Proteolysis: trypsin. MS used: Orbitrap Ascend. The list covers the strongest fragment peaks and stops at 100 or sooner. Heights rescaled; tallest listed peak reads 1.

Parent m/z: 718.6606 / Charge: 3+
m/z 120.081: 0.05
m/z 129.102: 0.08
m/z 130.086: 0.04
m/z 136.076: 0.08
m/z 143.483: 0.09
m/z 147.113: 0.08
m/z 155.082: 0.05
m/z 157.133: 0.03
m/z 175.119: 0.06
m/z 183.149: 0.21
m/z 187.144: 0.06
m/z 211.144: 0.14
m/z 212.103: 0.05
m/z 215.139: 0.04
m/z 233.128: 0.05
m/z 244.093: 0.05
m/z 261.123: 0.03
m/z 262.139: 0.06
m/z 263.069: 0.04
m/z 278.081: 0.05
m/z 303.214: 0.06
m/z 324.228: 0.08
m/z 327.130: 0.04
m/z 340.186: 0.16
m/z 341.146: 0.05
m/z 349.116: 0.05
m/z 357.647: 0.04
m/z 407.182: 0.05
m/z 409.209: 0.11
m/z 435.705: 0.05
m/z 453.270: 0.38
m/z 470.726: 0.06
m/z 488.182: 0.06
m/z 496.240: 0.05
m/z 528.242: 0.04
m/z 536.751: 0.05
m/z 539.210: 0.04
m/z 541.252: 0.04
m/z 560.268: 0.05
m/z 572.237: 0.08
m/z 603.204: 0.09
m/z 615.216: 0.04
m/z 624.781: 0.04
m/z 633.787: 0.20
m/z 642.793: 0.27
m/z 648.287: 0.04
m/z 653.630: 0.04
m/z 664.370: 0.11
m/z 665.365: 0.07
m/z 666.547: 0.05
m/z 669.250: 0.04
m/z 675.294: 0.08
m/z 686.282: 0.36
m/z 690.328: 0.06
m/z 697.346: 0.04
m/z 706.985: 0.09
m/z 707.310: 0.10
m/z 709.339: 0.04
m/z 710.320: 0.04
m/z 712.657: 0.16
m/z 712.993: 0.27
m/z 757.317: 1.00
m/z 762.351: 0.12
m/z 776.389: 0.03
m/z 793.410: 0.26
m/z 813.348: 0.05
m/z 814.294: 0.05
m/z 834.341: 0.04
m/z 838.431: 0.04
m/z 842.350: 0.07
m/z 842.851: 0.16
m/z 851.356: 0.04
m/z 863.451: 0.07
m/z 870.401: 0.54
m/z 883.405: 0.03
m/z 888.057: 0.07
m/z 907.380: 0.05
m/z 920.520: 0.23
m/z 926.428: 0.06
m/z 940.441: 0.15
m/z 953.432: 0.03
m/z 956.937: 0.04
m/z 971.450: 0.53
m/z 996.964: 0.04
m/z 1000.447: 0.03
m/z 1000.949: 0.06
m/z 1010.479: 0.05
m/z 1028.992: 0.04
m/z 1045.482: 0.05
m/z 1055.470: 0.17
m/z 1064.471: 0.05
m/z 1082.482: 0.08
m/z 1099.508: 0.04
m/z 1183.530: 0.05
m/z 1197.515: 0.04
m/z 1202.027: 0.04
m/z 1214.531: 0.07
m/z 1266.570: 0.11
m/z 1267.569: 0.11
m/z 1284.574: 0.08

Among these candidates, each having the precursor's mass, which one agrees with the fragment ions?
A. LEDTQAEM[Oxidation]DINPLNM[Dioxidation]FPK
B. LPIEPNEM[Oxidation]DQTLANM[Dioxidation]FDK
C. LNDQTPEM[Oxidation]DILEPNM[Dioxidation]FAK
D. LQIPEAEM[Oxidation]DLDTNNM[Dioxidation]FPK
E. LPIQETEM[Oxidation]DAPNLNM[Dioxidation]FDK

Result: B, LPIEPNEM[Oxidation]DQTLANM[Dioxidation]FDK. Matched b and y fragment ions: 1 for A, 21 for B, 2 for C, 3 for D and 9 for E.

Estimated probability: 0.90
Annotation: 120.08 = immonium F, 129.10 = y1-18, 130.09 = y1-17, 147.11 = y1, 183.15 = a2, 187.14 = internal-TL-28, 211.14 = b2, 212.10 = internal-PN, 215.14 = internal-TL, 244.09 = internal-NE, 262.14 = y2, 263.07 = internal-M[Oxidation]D, 278.08 = internal-NM[Dioxidation], 324.23 = b3, 340.19 = internal-PIE, 341.15 = internal-EPN, 349.12 = internal-ANM[Dioxidation], 409.21 = y3, 435.71 = y7(2+), 453.27 = b4, 488.18 = internal-PNEM[Oxidation], 541.25 = y9-18(2+), 572.24 = y4, 603.20 = internal-PNEM[Oxidation]D, 664.37 = b6, 669.25 = y5-17, 686.28 = y5, 712.66 = parent-18(3+), 712.99 = parent-17(3+), 757.32 = y6, 776.39 = b7-17, 793.41 = b7, 842.35 = y14-18(2+), 842.85 = y14-17(2+), 851.36 = y14(2+), 870.40 = y7, 940.44 = b8, 953.43 = y8-18, 971.45 = y8, 1055.47 = b9, 1082.48 = y9-17, 1099.51 = y9, 1183.53 = b10, 1197.52 = y10-17, 1214.53 = y10, 1266.57 = b11-18, 1267.57 = b11-18 isotope, 1284.57 = b11